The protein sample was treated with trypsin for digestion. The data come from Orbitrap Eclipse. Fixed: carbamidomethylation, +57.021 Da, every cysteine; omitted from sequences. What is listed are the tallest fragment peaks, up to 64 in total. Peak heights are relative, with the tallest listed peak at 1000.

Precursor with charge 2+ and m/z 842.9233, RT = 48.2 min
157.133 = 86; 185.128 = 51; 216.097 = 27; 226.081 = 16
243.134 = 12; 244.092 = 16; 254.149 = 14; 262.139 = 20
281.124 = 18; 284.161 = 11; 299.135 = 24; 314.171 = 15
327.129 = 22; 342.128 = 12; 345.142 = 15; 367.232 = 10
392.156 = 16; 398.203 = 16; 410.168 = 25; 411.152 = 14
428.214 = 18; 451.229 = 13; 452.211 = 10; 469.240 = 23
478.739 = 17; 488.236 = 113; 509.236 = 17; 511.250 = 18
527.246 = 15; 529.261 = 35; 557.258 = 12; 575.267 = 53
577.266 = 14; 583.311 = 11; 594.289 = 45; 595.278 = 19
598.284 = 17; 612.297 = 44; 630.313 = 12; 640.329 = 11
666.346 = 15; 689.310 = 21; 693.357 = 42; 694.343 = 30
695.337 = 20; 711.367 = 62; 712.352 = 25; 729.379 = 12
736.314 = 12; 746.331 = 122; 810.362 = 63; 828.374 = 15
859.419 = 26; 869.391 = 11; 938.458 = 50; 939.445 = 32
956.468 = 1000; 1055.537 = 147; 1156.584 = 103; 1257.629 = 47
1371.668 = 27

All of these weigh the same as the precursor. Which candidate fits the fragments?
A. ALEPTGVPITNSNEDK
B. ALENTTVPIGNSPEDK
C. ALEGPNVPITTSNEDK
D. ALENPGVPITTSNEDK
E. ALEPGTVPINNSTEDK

Best fit: B
Matched b and y ion counts: 4 for A, 18 for B, 4 for C, 6 for D and 4 for E.

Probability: 99%
Ions assigned: 262.139 = y2 | 488.236 = y4 | 575.267 = y5 | 689.310 = y6 | 746.331 = y7 | 859.419 = y8 | 956.468 = y9 | 478.739 = y9^2+ | 1055.537 = y10 | 1156.584 = y11 | 1257.629 = y12 | 1371.668 = y13 | 185.128 = b2 | 314.171 = b3 | 428.214 = b4 | 529.261 = b5 | 630.313 = b6 | 729.379 = b7 | 557.258 = y5-18 | 938.458 = y9-18 | 939.445 = y9-17 | 511.250 = b5-18 | 612.297 = b6-18 | 711.367 = b7-18 | 712.352 = b7-17 | 157.133 = a2 | 216.097 = internal-NT | 226.081 = internal-EN-18 | 243.134 = internal-LE | 244.092 = internal-EN | 281.124 = internal-NSP-18 | 299.135 = internal-NSP | 327.129 = internal-ENT-18 | 342.128 = internal-PED | 345.142 = internal-ENT | 367.232 = internal-VPIG | 469.240 = internal-PIGNS